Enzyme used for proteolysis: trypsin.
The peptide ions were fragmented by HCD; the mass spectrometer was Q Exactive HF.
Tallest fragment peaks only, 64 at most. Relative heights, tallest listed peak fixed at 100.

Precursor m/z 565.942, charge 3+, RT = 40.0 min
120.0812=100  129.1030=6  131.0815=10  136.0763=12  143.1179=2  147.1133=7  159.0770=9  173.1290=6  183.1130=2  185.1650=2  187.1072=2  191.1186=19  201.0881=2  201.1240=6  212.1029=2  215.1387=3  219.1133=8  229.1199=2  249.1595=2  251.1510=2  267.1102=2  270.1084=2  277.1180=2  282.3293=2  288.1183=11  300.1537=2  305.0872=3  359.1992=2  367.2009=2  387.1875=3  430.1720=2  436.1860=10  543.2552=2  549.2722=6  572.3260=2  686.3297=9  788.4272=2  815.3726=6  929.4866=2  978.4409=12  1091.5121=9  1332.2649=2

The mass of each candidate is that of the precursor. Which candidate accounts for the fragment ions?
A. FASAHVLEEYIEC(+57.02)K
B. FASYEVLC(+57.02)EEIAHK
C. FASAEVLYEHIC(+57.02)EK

Option C.

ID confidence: 0.99
Fragment assignments: 120.0812 [Imm-F]; 129.1030 [y1-H2O]; 131.0815 [int. AS-CO]; 136.0763 [Imm-Y]; 147.1133 [y1]; 159.0770 [int. AS]; 191.1186 [a2]; 201.0881 [int. AE]; 201.1240 [int. EV-CO]; 219.1133 [b2]; 229.1199 [int. EV]; 251.1510 [int. HI]; 267.1102 [int. EH]; 270.1084 [int. SAE-H2O]; 288.1183 [int. SAE]; 300.1537 [int. AEV]; 387.1875 [int. SAEV]; 430.1720 [int. YEH]; 436.1860 [y3]; 543.2552 [int. LYEH]; 549.2722 [y4]; 686.3297 [y5]; 815.3726 [y6]; 978.4409 [y7]; 1091.5121 [y8]